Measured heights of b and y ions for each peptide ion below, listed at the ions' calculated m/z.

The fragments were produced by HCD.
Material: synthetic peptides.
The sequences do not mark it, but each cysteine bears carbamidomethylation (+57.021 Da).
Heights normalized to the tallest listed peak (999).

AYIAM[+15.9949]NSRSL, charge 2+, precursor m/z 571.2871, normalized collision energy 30
132.102 10 y1
219.134 50 y2
235.108 739 b2
348.192 220 b3
362.176 80 y6++
375.235 40 y3
397.695 110 y7++
419.229 60 b4
454.237 260 y8++
462.267 80 y4
535.769 50 y9++
566.264 10 b5
576.310 240 y5
723.345 380 y6
794.383 999 y7
907.467 410 y8
923.440 30 b8

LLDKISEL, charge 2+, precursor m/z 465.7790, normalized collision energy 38
132.102 999 y1
227.175 323 b2
261.145 147 y2
342.202 132 b3
348.177 162 y3
470.297 896 b4
583.381 147 b5
589.356 250 y5
670.413 103 b6
704.383 588 y6
817.467 220 y7

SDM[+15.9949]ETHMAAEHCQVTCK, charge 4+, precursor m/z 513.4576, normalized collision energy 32
147.113 639 y1
203.066 839 b2
307.143 549 y2
350.102 60 b3
359.129 160 b6++
398.178 100 y6++
408.191 669 y3
466.707 420 y7++
491.213 460 y12+++
507.260 370 y4
524.895 420 y13+++
531.229 150 y8++
566.747 400 y9++
567.910 220 y14+++
602.266 999 y10++
616.921 819 y15+++
635.318 250 y5
655.264 759 y16+++
667.786 719 y11++
736.316 509 y12++
786.839 190 y13++
795.349 619 y6
932.408 200 y7